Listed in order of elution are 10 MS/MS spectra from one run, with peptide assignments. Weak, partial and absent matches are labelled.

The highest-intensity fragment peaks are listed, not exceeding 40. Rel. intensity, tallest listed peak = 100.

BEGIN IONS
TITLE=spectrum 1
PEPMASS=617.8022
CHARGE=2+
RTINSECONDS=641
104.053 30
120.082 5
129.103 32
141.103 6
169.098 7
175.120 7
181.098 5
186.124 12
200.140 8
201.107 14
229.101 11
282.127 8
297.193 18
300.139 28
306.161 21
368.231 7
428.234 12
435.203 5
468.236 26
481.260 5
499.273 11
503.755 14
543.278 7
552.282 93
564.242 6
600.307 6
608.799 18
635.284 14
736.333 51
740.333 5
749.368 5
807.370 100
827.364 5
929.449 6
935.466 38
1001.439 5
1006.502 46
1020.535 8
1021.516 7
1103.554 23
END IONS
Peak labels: no assignments
Top hit: unassigned
Measured neutral mass: 1233.590 Da

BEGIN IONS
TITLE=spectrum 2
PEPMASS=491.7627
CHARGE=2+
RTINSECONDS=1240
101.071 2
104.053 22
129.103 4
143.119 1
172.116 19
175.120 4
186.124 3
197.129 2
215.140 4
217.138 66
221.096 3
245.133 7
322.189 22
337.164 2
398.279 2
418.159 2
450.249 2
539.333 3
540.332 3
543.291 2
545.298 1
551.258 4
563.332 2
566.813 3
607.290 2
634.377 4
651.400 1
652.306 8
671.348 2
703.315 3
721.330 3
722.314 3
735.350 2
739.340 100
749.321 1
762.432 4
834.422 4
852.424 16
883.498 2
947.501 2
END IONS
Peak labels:
221.10: y2
337.16: b3
450.25: b4
563.33: b5
634.38: b6
762.43: b7
101.07: a1
104.05: immonium M
Top hit: QAHILAQMA
Estimated confidence: 0.70
Measured neutral mass: 981.511 Da

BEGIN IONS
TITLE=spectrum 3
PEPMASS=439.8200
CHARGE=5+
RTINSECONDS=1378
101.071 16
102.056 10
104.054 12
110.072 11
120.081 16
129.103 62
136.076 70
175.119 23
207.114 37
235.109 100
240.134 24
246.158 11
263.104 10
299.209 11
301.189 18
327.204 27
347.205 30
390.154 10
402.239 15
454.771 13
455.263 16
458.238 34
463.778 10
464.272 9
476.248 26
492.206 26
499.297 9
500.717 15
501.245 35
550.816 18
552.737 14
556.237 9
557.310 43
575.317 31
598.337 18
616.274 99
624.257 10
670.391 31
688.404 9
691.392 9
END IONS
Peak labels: no assignments
Top hit: unknown
Measured neutral mass: 2194.064 Da

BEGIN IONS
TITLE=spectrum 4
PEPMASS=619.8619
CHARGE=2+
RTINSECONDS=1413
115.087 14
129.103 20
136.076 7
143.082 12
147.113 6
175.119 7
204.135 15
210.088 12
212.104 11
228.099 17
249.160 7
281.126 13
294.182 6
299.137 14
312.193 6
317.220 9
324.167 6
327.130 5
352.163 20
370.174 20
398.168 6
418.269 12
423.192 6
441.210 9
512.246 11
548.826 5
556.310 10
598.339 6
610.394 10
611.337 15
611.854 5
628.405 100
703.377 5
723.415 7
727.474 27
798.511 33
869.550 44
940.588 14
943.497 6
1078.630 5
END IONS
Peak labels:
147.11: y1
204.14: y2
317.22: y3
418.27: y4
628.41: y6
727.47: y7
798.51: y8
869.55: y9
940.59: y10
548.83: y12++
143.08: b2
299.14: b4
370.17: b5
441.21: b6
512.25: b7
129.10: y1-H2O
610.39: y6-H2O
1078.63: y12-H2O
212.10: b3-H2O
281.13: b4-H2O
352.16: b5-H2O
115.09: a2
210.09: ASS[-18.0106]-H2O internal
228.10: ASS[-18.0106] internal
294.18: PLT-H2O internal
312.19: PLT internal
Top hit: AASS[-18.0106]AAAVPLTLGK
Estimated confidence: 0.50
Other possibilities: AAS[-18.0106]SAAAVPLTLGK (confidence 0.40)
Too few site-determining ions to place the modification firmly.
Measured neutral mass: 1237.709 Da

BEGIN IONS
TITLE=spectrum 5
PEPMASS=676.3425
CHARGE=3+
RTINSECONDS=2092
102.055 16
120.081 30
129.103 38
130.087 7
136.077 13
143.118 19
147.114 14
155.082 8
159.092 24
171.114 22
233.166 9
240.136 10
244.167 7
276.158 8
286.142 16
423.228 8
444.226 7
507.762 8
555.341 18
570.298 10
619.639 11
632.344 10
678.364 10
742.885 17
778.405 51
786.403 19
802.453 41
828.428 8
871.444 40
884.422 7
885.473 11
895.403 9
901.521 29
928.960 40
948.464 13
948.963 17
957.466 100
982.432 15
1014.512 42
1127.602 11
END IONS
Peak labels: no assignments
Top hit: unknown
Measured neutral mass: 2026.006 Da

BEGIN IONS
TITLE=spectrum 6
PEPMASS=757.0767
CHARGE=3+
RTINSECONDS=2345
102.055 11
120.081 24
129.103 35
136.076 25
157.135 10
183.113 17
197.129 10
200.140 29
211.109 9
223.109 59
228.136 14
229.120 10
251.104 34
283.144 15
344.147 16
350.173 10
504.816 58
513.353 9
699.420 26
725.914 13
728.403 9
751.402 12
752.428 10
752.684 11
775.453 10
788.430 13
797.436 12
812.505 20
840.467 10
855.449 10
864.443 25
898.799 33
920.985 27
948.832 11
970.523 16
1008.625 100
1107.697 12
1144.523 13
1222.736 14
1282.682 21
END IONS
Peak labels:
1008.63: y9
504.82: y9++
1107.70: y10
1222.74: y11
725.91: y13++
775.45: y14++
228.14: b2
211.11: b2-NH3
1144.52: b10-H2O
200.14: a2
751.40: parent-NH3+++
344.15: EVD internal
102.06: immonium E
120.08: immonium F
Top hit: QVESFEVDLDVPALGE[+14.0157]K[+14.0157]PLR
Estimated confidence: 0.25
Other possibilities: QVESFEVDLDVPALGE[+14.0157]KPLR[+14.0157] (confidence 0.05)
Too few site-determining ions to place the modification firmly.
Measured neutral mass: 2268.208 Da

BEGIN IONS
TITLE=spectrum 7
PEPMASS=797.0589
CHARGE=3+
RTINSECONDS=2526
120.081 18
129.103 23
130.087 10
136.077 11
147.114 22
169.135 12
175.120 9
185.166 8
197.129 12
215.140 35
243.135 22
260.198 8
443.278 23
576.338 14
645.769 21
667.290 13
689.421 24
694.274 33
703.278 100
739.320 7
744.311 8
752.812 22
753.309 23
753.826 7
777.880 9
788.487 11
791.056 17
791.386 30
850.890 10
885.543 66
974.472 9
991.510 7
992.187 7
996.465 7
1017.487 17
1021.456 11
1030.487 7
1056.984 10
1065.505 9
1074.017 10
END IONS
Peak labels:
147.11: y1
260.20: y2
576.34: y6
689.42: y7
788.49: y8
885.54: y9
443.28: y9++
1017.49: y19++
1074.02: y20++
243.14: b2
129.10: y1-H2O
130.09: y1-NH3
1065.51: y20-NH3++
215.14: a2
791.06: parent-H2O+++
791.39: parent-NH3+++
169.14: VP-CO internal
197.13: VP internal
120.08: immonium F
136.08: immonium Y
Top hit: ELLSTYEFPGDDVPVITGSALK plus a potassium ion in place of a proton (+37.956 Da), site not determined
Estimated confidence: 0.40
Measured neutral mass: 2388.155 Da

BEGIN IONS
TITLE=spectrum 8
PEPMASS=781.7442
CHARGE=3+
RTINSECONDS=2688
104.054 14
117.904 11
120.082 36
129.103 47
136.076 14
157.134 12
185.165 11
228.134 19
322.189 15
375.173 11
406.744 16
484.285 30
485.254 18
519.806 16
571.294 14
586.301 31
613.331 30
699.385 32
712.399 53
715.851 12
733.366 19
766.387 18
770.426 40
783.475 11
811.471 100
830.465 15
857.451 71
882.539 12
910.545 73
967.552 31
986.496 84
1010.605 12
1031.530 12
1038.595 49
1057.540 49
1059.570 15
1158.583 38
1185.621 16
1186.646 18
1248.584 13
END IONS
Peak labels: no assignments
Top hit: unassigned
Measured neutral mass: 2342.211 Da

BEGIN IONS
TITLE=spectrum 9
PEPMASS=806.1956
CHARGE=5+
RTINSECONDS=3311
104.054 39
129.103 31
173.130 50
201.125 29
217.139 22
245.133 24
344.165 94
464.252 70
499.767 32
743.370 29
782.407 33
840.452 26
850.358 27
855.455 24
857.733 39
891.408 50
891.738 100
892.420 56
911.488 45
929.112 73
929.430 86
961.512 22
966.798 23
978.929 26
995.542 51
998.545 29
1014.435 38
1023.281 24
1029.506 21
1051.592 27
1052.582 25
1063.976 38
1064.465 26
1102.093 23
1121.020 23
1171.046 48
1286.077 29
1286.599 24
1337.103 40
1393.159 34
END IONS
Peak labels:
344.17: y3
850.36: y16++
978.93: y18++
1014.44: y19++
1063.98: y20++
1171.05: y22++
1286.08: y24++
857.73: y24+++
891.41: y25+++
1393.16: y26++
929.11: y26+++
966.80: y27+++
743.37: b8
998.55: b11
104.05: immonium M
891.74: y25+++ isotope
Top hit: SALQNAASIAAMILTTETLVAEKPEKEKDTGMGGGMPPM plus a potassium ion in place of a proton (+37.956 Da), site not determined
Estimated confidence: 0.40
Measured neutral mass: 4025.942 Da

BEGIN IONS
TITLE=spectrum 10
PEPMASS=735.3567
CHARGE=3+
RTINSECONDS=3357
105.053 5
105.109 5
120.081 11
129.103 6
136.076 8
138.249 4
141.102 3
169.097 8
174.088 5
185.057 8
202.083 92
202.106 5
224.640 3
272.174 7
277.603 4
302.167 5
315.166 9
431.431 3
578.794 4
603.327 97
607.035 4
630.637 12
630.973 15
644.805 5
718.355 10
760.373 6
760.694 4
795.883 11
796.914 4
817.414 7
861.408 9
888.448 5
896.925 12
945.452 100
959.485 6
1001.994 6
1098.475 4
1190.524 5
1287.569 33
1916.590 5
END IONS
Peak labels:
272.17: y2
603.33: y5
302.17: y5++
718.36: y6
817.41: y7
888.45: y8
959.49: y9
760.37: y13++
795.88: y14++
861.41: y15++
896.93: y16++
945.45: y17++
630.64: y17+++
1001.99: y18++
202.08: b2
315.17: b3
185.06: b2-NH3
174.09: a2
141.10: PA-CO internal
169.10: PA internal
120.08: immonium F
136.08: immonium Y
630.97: y17+++ isotope
Top hit: SNIPAMAEYVFAAVDPSFPR plus a sodium ion in place of a proton (+21.982 Da), site not determined
Estimated confidence: 0.90
Measured neutral mass: 2203.048 Da

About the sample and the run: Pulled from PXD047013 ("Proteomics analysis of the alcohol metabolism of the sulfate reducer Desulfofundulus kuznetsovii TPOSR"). Sample from Desulfofundulus sp. TPOSR. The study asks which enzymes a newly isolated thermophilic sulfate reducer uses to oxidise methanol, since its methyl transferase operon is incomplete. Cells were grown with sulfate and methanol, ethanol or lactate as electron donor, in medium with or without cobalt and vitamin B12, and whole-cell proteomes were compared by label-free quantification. Recorded for this sample: strain: TPOSR (DSM 110707); genome: GCF_011393055.1; material: cells; treatment: lactate (20 mM) as electron donor; time: mid-exponential phase. Protease for the digest: trypsin. The peptide ions were fragmented by HCD; the mass spectrometer was Orbitrap Exploris 480.